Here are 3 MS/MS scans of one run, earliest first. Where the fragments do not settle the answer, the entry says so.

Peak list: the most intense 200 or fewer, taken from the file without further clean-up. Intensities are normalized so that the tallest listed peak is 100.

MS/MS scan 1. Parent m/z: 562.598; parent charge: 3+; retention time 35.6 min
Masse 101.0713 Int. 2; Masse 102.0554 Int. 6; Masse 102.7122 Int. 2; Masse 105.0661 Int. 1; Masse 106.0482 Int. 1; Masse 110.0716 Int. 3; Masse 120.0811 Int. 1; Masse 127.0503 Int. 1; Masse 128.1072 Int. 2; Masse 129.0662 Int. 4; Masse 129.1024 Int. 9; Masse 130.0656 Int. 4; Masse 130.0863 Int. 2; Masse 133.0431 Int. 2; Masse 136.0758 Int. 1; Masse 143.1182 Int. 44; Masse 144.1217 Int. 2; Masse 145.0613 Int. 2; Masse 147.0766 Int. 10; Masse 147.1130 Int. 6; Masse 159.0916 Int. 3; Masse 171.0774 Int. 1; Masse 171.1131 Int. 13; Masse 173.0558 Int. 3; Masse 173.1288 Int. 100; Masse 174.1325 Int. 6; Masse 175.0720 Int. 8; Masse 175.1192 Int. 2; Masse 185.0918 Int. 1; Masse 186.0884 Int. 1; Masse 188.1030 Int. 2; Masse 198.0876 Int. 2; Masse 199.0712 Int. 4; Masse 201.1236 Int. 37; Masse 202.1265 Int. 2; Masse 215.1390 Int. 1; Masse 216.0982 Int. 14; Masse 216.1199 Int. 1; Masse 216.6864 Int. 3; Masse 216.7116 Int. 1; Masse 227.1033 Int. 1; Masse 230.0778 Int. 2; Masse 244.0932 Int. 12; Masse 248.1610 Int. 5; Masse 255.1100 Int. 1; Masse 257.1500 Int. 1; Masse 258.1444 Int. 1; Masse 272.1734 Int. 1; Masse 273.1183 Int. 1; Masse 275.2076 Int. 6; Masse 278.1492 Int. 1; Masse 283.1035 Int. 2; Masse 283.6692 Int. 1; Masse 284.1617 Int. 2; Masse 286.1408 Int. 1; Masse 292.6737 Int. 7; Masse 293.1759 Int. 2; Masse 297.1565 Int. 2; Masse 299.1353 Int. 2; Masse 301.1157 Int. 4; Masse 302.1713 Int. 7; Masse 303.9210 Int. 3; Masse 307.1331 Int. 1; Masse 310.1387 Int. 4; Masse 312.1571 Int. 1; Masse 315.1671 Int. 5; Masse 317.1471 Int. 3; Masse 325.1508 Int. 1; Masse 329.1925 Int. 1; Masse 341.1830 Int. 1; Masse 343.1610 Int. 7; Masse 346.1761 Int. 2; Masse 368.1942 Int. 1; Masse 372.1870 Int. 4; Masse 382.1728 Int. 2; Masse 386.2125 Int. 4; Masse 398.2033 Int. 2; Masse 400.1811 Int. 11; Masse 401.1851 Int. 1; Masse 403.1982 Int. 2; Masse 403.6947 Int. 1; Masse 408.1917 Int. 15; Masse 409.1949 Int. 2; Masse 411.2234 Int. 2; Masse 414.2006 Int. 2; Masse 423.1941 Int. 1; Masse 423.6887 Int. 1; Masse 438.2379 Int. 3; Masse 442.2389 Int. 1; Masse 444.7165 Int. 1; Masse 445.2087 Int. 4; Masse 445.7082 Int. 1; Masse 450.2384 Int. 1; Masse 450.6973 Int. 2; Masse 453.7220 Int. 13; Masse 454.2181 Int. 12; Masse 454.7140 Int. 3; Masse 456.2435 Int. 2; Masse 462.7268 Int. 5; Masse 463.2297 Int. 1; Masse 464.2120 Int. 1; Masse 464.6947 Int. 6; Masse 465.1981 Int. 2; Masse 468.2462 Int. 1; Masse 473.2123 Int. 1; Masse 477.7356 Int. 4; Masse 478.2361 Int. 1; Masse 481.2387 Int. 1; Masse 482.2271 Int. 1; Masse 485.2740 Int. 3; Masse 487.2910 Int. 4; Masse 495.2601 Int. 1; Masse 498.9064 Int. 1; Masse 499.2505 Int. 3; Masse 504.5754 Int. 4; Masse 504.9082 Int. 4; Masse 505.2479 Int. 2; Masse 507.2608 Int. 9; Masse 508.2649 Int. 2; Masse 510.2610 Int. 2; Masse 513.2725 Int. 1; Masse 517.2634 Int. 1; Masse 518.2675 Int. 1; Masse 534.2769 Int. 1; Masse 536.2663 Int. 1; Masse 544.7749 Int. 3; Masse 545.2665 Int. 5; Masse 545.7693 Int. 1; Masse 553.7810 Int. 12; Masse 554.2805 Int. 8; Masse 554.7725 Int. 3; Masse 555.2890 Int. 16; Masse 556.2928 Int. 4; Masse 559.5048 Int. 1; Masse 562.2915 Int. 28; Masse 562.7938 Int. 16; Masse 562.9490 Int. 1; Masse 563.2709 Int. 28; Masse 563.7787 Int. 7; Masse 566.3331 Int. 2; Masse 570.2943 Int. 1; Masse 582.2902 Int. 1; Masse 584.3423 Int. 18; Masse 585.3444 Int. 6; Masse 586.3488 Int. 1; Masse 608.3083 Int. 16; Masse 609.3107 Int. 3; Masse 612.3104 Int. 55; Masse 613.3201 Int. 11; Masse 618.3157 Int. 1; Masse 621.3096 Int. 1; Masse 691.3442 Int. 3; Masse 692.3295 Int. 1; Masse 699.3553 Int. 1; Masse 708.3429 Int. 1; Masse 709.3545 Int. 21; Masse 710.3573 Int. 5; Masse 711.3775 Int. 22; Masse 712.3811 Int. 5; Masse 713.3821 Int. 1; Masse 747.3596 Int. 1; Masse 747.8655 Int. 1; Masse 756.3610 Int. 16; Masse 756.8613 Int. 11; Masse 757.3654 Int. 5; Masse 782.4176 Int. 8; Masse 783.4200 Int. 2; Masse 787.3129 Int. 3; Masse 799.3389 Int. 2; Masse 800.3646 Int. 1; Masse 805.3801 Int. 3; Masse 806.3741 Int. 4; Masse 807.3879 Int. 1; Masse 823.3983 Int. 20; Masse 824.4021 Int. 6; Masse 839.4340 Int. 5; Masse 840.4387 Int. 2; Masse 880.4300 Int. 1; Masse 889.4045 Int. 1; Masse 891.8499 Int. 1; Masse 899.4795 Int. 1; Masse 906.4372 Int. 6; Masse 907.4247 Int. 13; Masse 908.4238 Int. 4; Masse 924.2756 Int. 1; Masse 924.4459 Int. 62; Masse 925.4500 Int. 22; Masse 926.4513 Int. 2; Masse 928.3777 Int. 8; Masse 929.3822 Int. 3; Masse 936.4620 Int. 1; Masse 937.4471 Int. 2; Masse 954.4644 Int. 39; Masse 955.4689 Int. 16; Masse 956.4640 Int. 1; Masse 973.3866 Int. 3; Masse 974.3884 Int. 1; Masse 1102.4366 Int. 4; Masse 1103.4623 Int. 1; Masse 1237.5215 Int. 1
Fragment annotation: 147.1130 [y1] | 275.2076 [y2] | 487.2910 [y4] | 584.3423 [y5] | 292.6737 [y5++] | 899.4795 [y7] | 450.2384 [y7++] | 756.3610 [y12++] | 504.5754 [y12+++] | 175.0720 [b2] | 787.3129 [b7] | 973.3866 [b8] | 1102.4366 [b9] | 129.1024 [y1-H2O] | 130.0863 [y1-NH3] | 566.3331 [y5-H2O] | 283.6692 [y5-H2O++] | 284.1617 [y5-NH3++] | 747.3596 [y12-H2O++] | 147.0766 [a2] | 102.0554 [immonium E] | 159.0916 [immonium W] | 293.1759 [y5++ 13C] | 504.9082 [y12+++ 13C] | 585.3444 [y5 13C] | 586.3488 [y5 13C2] | 747.8655 [y12-H2O++ 13C] | 756.8613 [y12++ 13C] | 757.3654 [y12++ 13C2] | 974.3884 [b8 13C]
Peptide call: SSPERN[Deamidated]DWEPPDKK (likely)

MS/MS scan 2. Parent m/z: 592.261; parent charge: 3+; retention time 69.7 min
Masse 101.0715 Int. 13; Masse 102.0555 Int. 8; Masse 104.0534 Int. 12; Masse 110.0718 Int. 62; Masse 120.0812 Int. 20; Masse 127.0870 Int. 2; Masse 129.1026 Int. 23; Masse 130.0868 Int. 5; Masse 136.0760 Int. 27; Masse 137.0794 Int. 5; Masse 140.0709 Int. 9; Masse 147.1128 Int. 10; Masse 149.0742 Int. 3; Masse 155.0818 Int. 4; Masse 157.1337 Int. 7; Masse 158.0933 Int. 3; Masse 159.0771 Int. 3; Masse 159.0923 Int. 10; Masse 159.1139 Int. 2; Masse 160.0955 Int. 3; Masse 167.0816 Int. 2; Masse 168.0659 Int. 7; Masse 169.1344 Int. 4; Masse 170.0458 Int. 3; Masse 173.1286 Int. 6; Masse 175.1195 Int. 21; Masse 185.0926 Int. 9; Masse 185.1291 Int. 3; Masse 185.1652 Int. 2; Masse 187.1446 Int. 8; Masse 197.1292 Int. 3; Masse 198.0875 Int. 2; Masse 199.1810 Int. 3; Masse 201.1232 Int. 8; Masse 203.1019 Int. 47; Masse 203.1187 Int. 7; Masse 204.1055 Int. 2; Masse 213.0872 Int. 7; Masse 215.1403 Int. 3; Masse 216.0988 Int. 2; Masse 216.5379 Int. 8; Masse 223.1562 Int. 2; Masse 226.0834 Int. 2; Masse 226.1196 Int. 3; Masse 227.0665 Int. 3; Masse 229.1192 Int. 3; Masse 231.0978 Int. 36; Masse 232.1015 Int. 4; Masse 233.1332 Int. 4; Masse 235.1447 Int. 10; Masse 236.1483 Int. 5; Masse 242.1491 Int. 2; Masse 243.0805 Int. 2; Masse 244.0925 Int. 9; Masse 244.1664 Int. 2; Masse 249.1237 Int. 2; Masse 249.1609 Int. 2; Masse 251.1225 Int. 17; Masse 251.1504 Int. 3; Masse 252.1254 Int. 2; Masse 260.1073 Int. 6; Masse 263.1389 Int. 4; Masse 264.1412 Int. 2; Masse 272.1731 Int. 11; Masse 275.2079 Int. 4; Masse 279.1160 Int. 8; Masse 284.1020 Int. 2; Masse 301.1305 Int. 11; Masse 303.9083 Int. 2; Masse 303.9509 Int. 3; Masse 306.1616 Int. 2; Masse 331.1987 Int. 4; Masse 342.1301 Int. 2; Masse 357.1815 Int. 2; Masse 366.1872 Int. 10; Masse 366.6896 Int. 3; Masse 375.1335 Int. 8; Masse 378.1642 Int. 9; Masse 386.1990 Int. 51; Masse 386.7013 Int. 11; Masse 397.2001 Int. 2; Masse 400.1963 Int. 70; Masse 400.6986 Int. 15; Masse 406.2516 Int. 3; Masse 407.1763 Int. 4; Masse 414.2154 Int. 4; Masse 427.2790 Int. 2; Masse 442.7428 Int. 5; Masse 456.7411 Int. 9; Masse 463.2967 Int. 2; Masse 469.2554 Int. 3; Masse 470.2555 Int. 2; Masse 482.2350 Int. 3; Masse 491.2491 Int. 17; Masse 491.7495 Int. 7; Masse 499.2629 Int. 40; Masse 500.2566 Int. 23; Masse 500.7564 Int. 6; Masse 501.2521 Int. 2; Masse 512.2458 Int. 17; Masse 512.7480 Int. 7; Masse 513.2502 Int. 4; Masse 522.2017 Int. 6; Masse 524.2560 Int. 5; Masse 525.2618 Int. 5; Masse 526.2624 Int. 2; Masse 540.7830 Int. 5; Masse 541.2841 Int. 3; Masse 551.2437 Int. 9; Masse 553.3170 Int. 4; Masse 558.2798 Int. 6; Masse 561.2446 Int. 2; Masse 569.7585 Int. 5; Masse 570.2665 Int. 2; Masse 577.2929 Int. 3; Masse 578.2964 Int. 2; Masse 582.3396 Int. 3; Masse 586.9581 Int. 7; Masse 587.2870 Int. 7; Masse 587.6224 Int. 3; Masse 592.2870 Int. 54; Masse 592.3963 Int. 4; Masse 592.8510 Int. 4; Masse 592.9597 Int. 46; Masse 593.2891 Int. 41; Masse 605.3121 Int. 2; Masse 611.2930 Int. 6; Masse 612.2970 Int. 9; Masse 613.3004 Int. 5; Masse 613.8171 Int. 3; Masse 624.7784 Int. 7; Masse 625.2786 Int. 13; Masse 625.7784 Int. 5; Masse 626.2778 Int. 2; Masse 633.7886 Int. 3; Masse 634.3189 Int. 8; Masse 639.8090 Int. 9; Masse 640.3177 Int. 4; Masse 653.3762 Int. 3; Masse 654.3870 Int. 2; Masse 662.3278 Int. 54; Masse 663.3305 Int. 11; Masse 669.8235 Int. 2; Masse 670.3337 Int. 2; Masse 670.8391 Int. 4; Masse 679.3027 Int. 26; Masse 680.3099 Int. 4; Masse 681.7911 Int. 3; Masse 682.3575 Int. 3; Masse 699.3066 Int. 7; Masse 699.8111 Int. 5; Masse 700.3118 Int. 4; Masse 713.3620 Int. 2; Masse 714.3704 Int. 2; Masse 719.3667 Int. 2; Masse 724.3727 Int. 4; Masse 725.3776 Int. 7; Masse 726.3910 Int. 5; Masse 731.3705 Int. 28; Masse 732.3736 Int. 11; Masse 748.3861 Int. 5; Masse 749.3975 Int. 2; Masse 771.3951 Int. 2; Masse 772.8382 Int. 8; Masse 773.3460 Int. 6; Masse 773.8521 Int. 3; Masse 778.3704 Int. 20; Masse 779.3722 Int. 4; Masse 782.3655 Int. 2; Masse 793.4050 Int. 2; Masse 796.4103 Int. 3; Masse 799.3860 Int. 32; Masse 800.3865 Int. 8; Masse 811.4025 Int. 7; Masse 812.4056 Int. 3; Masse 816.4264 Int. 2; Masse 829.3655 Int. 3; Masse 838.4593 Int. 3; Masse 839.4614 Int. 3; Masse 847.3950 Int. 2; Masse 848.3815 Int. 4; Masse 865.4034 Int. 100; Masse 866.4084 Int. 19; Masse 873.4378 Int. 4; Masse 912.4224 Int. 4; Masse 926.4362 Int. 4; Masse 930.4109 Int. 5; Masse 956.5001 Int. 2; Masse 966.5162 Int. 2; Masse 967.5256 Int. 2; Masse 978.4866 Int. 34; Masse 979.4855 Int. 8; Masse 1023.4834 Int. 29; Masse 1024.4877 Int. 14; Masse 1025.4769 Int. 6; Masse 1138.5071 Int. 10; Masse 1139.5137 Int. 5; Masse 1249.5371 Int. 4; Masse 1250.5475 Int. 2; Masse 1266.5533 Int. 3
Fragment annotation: 147.1128 [y1] | 275.2079 [y2] | 406.2516 [y3] | 553.3170 [y4] | 682.3575 [y5] | 811.4025 [y6] | 926.4362 [y7] | 1023.4834 [y8] | 512.2458 [y8++] | 1138.5071 [y9] | 569.7585 [y9++] | 633.7886 [y10++] | 699.3066 [y11++] | 772.8382 [y12++] | 231.0978 [b2] | 378.1642 [b3] | 129.1026 [y1-H2O] | 130.0868 [y1-NH3] | 397.2001 [y6-H2O++] | 561.2446 [y9-NH3++] | 1249.5371 [y10-NH3] | 624.7784 [y10-H2O++] | 625.2786 [y10-NH3++] | 213.0872 [b2-H2O] | 203.1019 [a2] | 342.1301 [internal-PDE] | 375.1335 [internal-MQD] | 407.1763 [internal-FMQ] | 522.2017 [internal-FMQD] | 101.0715 [immonium Q] | 102.0555 [immonium E] | 104.0534 [immonium M] | 120.0812 [immonium F] | 204.1055 [a2 13C] | 232.1015 [b2 13C] | 512.7480 [y8++ 13C] | 513.2502 [y8++ 13C2] | 625.7784 [y10-NH3++ 13C] | 626.2778 [y10-NH3++ 13C2] | 699.8111 [y11++ 13C] | 700.3118 [y11++ 13C2] | 773.3460 [y12++ 13C] | 773.8521 [y12++ 13C2] | 812.4056 [y6 13C] | 1024.4877 [y8 13C] | 1139.5137 [y9 13C] | 1250.5475 [y10-NH3 13C]
Peptide call: TEFMQDPDEEFMKK (confident)
Chemical formula: C77H115N17O27S2
Theoretical neutral mass: 1773.7590 Da
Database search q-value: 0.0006
Source protein: PDZ and LIM domain protein 7 (Pdlim7, Q3TJD7)
Taxon: Mus musculus
Residues the ladder does not order: T1-E2

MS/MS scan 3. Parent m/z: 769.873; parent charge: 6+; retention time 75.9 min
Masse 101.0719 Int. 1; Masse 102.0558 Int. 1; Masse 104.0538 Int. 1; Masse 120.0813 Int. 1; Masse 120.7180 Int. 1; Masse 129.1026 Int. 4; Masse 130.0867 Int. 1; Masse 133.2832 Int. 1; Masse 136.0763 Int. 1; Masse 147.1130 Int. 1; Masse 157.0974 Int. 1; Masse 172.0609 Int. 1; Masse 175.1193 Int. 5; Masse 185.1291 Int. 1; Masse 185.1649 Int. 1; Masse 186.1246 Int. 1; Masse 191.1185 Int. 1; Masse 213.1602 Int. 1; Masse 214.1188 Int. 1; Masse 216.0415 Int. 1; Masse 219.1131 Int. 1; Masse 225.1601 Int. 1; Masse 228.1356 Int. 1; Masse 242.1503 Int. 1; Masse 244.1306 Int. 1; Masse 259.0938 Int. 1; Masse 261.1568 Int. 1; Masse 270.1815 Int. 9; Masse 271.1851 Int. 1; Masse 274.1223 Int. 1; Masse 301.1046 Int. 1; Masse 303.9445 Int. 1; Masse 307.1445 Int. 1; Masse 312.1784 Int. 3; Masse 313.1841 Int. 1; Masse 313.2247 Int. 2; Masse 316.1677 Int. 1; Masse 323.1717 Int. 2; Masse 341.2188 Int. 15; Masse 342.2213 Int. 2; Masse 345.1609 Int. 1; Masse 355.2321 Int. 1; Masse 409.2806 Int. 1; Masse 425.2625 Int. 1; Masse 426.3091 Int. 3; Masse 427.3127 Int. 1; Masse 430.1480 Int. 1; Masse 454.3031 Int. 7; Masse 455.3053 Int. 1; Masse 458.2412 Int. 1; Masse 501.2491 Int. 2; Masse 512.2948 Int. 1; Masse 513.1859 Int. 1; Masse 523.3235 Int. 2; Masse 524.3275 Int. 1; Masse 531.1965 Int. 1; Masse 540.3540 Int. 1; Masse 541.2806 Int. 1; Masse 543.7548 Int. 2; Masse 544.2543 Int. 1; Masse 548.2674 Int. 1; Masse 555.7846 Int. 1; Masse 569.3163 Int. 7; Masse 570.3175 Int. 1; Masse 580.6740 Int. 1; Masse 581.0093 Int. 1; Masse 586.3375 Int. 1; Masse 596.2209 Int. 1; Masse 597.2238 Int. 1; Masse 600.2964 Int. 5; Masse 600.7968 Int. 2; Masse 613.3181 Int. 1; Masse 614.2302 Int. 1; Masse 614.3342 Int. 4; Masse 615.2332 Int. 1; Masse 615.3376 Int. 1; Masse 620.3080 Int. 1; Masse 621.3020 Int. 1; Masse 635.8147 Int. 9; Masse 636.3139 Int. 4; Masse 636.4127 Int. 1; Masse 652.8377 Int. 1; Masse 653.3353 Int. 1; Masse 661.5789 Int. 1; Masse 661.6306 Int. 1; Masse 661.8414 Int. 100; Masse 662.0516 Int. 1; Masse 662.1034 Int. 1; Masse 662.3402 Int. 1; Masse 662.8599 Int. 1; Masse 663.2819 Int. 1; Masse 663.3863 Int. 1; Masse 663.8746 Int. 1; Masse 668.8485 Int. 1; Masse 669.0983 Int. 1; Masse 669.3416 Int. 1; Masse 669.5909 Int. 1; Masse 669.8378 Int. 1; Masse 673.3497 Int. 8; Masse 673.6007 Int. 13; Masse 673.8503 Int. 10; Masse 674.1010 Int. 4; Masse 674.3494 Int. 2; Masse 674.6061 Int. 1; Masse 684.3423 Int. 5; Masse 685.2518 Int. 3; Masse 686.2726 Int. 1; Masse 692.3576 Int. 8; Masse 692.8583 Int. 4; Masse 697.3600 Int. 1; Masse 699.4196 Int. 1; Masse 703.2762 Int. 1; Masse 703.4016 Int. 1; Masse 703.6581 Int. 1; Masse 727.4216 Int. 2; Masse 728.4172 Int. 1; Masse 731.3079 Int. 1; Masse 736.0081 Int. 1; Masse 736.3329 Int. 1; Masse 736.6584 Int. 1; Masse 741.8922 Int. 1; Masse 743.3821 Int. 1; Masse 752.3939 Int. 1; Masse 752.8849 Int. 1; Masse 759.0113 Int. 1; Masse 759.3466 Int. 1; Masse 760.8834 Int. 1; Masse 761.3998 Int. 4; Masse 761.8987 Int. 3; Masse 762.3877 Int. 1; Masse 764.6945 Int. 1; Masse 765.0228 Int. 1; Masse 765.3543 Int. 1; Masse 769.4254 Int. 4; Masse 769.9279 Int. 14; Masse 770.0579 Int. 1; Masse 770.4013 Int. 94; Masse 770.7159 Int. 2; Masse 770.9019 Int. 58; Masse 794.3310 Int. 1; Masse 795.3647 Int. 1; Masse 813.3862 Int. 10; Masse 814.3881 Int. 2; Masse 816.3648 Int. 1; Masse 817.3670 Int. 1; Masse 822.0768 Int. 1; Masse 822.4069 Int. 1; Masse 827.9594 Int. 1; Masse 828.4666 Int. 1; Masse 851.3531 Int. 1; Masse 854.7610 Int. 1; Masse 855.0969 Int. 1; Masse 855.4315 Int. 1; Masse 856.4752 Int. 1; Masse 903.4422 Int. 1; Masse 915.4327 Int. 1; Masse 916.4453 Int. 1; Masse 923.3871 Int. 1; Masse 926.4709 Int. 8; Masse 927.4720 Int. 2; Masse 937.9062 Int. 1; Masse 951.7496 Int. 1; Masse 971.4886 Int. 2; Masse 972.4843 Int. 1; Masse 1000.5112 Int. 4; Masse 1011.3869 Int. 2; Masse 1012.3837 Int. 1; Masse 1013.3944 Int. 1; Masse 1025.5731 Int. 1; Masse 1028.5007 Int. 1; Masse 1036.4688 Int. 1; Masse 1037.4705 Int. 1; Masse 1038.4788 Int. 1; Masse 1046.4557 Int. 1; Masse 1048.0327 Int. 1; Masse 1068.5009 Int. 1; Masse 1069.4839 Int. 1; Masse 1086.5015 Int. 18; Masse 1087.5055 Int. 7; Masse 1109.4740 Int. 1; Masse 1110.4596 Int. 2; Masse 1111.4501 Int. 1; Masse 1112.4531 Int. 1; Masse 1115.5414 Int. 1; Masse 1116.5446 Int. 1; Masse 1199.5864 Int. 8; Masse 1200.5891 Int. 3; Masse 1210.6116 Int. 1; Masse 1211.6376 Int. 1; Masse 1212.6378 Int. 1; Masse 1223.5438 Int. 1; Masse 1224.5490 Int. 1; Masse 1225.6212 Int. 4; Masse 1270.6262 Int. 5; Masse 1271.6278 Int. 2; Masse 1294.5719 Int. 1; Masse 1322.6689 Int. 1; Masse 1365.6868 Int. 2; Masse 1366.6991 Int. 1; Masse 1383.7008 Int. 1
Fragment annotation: 175.1193 [y1] | 312.1784 [y2] | 425.2625 [y3] | 512.2948 [y4] | 569.3163 [y5] | 684.3423 [y6] | 813.3862 [y7] | 926.4709 [y8] | 1086.5015 [y9] | 543.7548 [y9++] | 1199.5864 [y10] | 600.2964 [y10++] | 1270.6262 [y11] | 635.8147 [y11++] | 1383.7008 [y12] | 692.3576 [y12++] | 741.8922 [y13++] | 1068.5009 [y9-H2O] | 1069.4839 [y9-NH3] | 1365.6868 [y12-H2O] | 761.3998 [y14-H2O++] | 270.1815 [internal-GVI] | 341.2188 [internal-GVIA] | 345.1609 [internal-ALC[Carbamidomethyl]] | 458.2412 [internal-IALC[Carbamidomethyl]] | 102.0558 [immonium E] | 104.0538 [immonium M] | 120.0813 [immonium F] | 136.0763 [immonium Y] | 271.1851 [internal-GVI 13C] | 313.1841 [y2 13C] | 342.2213 [internal-GVIA 13C] | 544.2543 [y9++ 13C] | 570.3175 [y5 13C] | 600.7968 [y10++ 13C] | 636.3139 [y11++ 13C] | 692.8583 [y12++ 13C] | 761.8987 [y14-H2O++ 13C] | 814.3881 [y7 13C] | 927.4720 [y8 13C] | 1087.5055 [y9 13C] | 1200.5891 [y10 13C] | 1271.6278 [y11 13C] | 1366.6991 [y12-H2O 13C]
Peptide call: SLRYDTSYFVEYFALDLLMEN[Deamidated]GEC[Carbamidomethyl]RGVIALC[Carbamidomethyl]IEDGSIHR isolated at M+1 (possible); alternatively SLRYDTSYFVEYFALDLLMENGEC[Carbamidomethyl]RGVIALC[Carbamidomethyl]IEDGSIHR isolated at M+2 (possible)
Deamidation and a 13C precursor both add about 1 Da.
Source protein: Succinate dehydrogenase [ubiquinone] flavoprotein subunit, mitochondrial (Sdha, Q8K2B3)
Taxon: Mus musculus

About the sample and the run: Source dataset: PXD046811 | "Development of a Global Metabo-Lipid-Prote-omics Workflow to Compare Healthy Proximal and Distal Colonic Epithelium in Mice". Source organism: Mus musculus. Proximal and distal colonic epithelium of healthy wild-type mice were compared using a combined metabolomics, lipidomics and proteomics workflow. Each colon region was sampled from four mice in three biopsies each. The proteomics data are label-free. Conditions of this sample: genotype: wild type; health: healthy. Digestion: trypsin. Acquired on Q Exactive HF-X with HCD.